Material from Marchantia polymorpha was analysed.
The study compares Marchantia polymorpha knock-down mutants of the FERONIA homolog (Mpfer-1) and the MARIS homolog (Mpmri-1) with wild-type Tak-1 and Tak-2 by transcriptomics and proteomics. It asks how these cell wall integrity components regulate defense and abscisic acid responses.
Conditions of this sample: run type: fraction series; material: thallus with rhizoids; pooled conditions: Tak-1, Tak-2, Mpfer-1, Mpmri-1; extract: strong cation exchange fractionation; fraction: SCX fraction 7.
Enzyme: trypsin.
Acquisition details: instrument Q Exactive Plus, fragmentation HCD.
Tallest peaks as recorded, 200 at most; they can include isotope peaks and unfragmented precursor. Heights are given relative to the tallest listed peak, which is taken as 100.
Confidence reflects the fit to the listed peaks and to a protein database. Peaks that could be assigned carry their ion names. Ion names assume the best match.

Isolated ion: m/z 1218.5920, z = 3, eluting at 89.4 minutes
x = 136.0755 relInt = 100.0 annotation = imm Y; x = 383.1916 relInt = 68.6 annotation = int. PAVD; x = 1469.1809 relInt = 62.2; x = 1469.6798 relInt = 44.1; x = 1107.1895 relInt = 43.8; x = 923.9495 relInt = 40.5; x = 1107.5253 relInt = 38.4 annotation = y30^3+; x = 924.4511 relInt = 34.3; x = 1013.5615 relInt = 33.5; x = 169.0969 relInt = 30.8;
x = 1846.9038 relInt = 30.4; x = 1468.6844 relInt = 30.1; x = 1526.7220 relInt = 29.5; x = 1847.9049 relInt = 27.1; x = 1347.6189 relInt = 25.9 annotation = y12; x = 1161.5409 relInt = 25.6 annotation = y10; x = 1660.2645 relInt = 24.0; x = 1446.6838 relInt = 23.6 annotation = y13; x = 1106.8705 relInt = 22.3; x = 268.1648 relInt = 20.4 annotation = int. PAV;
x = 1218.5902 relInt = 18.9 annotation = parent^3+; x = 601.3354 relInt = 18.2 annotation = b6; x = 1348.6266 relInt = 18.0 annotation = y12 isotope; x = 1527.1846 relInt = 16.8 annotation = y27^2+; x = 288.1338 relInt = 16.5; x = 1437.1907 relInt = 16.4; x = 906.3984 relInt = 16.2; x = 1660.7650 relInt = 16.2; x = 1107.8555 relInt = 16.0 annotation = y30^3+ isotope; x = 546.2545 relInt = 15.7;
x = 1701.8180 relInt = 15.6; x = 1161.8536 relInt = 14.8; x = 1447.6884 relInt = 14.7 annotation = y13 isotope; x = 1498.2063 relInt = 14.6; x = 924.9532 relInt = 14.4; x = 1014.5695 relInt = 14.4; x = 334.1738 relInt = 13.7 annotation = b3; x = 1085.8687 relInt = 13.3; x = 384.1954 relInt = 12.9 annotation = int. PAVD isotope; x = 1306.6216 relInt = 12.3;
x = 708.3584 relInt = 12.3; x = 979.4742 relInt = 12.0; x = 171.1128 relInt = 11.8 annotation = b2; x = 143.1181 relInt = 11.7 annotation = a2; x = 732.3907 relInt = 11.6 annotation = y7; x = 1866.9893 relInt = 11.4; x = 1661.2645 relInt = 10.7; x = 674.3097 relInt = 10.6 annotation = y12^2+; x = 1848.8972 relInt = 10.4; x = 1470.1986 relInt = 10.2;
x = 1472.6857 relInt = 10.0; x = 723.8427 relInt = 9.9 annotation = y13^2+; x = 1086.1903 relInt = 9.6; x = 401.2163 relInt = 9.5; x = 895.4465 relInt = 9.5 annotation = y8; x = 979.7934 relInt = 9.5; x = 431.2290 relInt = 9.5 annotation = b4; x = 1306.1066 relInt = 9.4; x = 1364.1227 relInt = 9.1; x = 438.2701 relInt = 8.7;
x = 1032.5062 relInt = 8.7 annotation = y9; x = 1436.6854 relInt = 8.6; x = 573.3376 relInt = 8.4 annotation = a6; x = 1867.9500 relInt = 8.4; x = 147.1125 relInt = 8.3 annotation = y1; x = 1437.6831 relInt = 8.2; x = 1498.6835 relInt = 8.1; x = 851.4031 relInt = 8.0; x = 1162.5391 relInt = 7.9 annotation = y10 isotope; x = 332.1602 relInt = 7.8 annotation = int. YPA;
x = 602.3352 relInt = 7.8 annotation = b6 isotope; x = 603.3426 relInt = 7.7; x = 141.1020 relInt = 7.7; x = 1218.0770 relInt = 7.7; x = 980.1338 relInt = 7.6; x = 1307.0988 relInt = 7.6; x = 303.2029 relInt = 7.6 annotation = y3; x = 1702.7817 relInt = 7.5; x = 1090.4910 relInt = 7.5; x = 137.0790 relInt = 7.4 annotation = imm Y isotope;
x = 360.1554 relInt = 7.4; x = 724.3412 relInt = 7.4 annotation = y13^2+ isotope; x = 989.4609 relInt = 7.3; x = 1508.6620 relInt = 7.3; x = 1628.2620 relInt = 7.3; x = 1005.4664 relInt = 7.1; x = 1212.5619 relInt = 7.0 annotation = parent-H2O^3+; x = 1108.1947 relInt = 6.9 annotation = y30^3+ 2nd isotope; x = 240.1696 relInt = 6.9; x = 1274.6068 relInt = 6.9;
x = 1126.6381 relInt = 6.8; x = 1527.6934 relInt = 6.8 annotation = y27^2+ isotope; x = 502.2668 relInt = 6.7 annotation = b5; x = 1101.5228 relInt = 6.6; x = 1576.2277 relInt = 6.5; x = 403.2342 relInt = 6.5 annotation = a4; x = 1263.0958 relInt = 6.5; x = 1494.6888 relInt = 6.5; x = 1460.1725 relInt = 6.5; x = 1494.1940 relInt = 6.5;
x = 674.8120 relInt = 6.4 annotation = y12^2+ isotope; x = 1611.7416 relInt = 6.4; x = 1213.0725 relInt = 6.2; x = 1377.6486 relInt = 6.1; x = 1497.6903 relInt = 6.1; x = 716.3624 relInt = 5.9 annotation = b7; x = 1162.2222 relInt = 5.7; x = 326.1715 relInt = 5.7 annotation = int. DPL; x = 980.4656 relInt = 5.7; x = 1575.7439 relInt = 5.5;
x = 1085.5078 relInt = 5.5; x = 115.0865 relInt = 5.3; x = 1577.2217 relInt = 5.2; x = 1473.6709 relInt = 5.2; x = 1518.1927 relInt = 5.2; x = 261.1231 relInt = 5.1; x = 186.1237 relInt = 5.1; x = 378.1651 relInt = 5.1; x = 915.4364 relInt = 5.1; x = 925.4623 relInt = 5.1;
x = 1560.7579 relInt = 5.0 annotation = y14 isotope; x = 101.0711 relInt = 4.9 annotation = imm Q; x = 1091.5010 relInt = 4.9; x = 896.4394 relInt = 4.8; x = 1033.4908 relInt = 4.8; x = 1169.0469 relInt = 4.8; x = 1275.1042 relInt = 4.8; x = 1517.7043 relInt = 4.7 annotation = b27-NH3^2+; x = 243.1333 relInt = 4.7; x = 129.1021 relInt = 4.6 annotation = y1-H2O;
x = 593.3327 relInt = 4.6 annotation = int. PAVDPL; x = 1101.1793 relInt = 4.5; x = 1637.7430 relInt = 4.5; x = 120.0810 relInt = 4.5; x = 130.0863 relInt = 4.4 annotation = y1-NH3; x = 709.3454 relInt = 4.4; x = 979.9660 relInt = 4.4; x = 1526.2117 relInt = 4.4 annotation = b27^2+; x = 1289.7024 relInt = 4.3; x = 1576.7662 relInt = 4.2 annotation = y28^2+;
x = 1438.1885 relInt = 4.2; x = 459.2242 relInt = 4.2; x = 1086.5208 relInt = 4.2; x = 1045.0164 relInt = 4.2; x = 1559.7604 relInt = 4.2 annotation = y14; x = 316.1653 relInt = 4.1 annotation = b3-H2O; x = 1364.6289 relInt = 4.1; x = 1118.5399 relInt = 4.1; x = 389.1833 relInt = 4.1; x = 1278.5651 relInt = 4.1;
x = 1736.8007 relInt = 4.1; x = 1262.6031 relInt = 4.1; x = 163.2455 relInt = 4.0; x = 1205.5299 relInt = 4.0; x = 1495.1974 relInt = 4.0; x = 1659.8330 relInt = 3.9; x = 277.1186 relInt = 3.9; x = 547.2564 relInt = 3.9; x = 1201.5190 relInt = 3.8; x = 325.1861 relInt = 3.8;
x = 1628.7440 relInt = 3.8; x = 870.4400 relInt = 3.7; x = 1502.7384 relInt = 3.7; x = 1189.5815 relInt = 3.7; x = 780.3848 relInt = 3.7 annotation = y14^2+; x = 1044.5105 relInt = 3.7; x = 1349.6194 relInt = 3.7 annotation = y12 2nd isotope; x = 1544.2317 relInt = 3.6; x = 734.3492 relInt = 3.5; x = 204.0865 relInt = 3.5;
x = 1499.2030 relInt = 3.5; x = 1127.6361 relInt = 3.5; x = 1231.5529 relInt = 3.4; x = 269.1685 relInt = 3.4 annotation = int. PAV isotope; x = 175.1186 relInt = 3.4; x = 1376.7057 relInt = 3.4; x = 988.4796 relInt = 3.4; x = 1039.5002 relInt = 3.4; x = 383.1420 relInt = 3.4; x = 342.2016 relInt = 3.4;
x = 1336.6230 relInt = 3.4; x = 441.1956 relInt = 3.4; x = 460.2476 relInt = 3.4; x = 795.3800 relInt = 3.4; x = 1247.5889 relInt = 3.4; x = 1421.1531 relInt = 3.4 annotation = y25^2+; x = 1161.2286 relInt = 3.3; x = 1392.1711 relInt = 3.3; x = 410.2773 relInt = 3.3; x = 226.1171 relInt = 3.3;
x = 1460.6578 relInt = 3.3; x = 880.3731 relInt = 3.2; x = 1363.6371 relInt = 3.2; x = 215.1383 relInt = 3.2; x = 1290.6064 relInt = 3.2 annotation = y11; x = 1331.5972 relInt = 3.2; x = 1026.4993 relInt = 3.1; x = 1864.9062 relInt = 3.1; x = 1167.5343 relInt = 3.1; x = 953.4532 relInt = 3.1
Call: GIYPAVDPLDSTSTMLQPWIVGEEHYETAQGVK + a sodium ion in place of a proton (+21.982 Da) (site open)
Est. probability: 90%
Protein's organism: Marchantia polymorpha
Neutral mass: 3652.754 Da